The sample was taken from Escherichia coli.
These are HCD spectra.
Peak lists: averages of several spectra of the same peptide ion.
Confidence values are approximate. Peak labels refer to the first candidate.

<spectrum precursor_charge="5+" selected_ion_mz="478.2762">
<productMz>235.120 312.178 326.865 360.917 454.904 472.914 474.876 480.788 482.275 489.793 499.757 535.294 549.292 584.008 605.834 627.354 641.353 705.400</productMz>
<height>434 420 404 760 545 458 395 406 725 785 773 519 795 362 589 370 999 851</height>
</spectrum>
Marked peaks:
y4: 482.275
y9++: 489.793
y9+++: 326.865
b8++: 499.757
b9++: 549.292
b10++: 605.834
b11++: 641.353
b12++: 705.400
y9-H2O++: 480.788
precursor-NH3^5: 474.876
int PH: 235.120
Peptide: REEIERGQVLAKPGTIKPHTK
Est. probability: 0.90
Chemical formula: C104H179N33O31 | Calculated mass: 2386.3445 Da | Stretches of unproven order: R1-Q8, P13-K17, P18-K21